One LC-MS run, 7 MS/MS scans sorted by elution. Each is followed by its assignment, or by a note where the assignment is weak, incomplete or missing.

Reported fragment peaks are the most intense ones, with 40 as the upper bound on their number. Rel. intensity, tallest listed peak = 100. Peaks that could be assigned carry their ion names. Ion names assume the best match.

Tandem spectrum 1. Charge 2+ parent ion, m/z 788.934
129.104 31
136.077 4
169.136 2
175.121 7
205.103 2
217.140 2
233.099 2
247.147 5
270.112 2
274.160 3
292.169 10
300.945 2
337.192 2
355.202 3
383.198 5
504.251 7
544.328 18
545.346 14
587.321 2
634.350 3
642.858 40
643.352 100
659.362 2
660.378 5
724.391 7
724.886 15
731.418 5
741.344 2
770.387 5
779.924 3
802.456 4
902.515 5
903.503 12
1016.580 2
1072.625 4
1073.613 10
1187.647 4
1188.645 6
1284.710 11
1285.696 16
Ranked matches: no peptide assigned

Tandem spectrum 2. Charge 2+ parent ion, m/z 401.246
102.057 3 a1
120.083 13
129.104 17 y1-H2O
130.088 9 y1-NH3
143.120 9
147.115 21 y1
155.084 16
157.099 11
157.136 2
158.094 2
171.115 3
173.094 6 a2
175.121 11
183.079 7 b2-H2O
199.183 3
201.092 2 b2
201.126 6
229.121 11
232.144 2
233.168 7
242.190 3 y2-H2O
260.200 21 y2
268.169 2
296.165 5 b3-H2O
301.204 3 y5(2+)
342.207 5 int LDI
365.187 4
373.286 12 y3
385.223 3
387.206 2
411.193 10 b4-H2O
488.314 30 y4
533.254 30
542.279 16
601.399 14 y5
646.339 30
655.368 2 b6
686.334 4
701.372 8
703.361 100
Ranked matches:
1. EALDILK: fairly confident, 90%

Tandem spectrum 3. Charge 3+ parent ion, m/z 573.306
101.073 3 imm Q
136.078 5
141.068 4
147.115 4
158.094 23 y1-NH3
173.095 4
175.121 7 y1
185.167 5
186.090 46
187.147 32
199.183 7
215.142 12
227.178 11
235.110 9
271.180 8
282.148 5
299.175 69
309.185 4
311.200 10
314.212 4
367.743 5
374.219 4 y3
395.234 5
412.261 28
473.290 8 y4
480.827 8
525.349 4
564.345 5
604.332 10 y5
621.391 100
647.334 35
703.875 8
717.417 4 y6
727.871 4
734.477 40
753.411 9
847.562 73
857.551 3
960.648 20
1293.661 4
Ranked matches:
1. IDDKTEGELLMVAQR: fairly confident, 85%

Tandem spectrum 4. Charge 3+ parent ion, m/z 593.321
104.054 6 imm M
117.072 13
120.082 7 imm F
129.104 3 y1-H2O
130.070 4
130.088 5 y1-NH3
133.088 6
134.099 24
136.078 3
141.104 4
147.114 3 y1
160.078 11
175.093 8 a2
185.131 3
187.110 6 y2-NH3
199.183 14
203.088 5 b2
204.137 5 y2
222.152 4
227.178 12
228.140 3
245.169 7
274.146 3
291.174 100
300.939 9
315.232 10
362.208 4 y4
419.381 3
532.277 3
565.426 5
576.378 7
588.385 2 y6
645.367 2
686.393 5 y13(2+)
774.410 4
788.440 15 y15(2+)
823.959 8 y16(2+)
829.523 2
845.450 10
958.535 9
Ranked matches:
1. MAGFAEQLRDALLSAGK: fairly confident, 90%

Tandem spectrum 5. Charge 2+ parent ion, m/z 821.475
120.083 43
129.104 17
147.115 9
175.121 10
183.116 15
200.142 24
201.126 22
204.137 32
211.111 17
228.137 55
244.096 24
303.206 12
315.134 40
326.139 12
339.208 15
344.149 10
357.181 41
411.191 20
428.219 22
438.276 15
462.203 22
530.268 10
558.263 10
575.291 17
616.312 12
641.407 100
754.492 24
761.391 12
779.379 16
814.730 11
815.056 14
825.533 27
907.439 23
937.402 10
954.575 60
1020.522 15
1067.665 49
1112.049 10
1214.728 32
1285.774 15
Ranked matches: unidentified

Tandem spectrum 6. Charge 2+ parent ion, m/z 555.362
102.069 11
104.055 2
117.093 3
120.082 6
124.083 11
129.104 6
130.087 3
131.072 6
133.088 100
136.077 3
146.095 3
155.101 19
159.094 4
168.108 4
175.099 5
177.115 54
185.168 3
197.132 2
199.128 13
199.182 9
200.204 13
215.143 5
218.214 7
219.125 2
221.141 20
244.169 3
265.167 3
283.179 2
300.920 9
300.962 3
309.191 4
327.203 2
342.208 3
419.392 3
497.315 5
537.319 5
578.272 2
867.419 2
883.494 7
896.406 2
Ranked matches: not identified

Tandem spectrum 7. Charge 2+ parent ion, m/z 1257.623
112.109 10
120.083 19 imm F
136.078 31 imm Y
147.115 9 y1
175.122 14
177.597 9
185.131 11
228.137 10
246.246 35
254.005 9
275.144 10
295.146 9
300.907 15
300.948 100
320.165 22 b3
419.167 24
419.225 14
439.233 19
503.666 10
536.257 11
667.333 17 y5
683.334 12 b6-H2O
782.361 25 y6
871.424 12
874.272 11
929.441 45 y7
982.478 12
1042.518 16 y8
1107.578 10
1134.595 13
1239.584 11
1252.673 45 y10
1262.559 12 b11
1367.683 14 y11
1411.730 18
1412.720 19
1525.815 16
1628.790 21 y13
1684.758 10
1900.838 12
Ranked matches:
1. VGYFFSGQNFDPLLFDDLYEK: fairly confident, 90%

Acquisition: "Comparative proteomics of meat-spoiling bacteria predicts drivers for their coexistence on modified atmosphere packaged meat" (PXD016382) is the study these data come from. The sample: material: bacterial cells; medium: meat simulation medium; time: exponential growth phase. The peptides result from digestion with trypsin. Which instrument and fragmentation? Q Exactive HF-X and HCD.